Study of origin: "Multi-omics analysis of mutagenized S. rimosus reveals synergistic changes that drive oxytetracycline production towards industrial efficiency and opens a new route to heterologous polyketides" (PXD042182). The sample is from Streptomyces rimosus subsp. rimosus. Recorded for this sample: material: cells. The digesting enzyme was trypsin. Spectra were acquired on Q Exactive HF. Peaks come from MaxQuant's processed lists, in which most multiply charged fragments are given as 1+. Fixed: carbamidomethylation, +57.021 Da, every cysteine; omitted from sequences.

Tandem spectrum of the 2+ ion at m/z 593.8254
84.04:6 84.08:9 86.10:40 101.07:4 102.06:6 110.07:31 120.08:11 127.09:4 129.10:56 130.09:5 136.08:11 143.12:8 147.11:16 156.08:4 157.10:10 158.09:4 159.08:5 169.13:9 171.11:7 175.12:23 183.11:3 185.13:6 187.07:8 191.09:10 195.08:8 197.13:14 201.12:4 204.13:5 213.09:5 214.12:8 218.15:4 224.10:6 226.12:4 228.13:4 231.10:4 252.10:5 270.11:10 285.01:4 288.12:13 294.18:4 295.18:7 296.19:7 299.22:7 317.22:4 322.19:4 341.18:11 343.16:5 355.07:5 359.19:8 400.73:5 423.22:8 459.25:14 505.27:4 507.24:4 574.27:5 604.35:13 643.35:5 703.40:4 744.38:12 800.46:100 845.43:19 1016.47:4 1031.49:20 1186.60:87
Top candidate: ETGVPVVTSAAR, high
PTMs: none | Mass error: +0.8 ppm | Matched intensity: 27% | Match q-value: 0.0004 | Observed mass: 1185.636 Da | Order not shown by the fragments: E1-T2, T8-A11
Labelled peaks: 84.04 -> immonium E-18, 102.06 -> a1, 158.09 -> y1-17, 175.12 -> y1, 213.09 -> b2-18, 231.10 -> b2, 270.11 -> b3-18, 288.12 -> b3, 359.19 -> internal-VTSA, 400.73 -> y8^2, 505.27 -> y5, 604.35 -> y6, 703.40 -> y7, 800.46 -> y8